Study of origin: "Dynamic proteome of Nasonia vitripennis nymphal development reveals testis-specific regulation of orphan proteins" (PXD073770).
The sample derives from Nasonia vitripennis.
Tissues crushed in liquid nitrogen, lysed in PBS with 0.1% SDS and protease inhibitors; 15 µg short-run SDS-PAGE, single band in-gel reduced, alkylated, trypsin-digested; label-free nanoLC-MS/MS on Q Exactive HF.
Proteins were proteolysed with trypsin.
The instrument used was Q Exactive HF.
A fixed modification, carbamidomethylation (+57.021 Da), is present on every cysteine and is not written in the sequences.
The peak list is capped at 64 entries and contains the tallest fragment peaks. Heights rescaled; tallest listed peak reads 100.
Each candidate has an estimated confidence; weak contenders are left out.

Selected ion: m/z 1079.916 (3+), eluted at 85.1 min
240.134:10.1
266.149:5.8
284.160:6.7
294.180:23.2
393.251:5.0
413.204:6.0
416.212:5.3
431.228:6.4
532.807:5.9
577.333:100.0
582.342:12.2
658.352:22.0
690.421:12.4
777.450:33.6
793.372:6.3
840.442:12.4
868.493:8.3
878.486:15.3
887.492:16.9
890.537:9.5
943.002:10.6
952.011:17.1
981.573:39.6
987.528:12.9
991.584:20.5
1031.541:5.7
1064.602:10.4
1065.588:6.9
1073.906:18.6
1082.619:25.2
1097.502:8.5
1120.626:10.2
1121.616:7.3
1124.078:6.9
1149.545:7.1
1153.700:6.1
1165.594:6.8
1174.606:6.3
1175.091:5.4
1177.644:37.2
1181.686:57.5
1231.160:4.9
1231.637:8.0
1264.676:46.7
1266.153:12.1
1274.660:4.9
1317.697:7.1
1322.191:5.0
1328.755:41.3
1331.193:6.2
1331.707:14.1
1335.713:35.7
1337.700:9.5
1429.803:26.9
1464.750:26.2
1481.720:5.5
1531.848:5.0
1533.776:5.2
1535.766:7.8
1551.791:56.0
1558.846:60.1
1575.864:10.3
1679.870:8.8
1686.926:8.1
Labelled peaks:
294.180  y2
393.251  y3
577.333  y5
690.421  y6
777.450  y7
890.537  y8
991.584  y9
1120.626  y10
1177.644  y11
1264.676  y12
1335.713  y13
1464.750  y14
1551.791  y15
1679.870  y16
840.442  y16 2+
658.352  b6
868.493  b8
981.573  b9
1082.619  b10
1181.686  b11
1328.755  b12
1429.803  b13
1558.846  b14
1686.926  b15
887.492  b16 2+
952.011  b17 2+
987.528  b18 2+
1124.078  b21 2+
1174.606  b22 2+
1274.660  b24 2+
1331.193  b25 2+
1317.697  y13-H2O
1533.776  y15-H2O
413.204  b4-H2O
1064.602  b10-H2O
1065.588  b10-NH3
532.807  b10-H2O 2+
582.342  b11-H2O 2+
878.486  b16-H2O 2+
943.002  b17-H2O 2+
1165.594  b22-H2O 2+
1266.153  b24-NH3 2+
1322.191  b25-H2O 2+
1153.700  a11
1073.906  parent-H2O 3+
266.149  int PSV-H2O
284.160  int PSV
416.212  int KSEA
431.228  int PSVF
Peptide call: [Acetyl]-SLSTARPLITVFTEKSEASGETISLPSVFK
Conf.: 0.99
Lower-ranked matches: -
Mods: acetylation on the N-terminus
Formula: C145H237N35O48
Protein match: Large ribosomal subunit protein uL4 C-terminal domain-containing protein (100114585, A0A7M7G9F4)
Organism: Nasonia vitripennis
Order taken from the database: S1-R6, P7-L8, P26-S27, F29-K30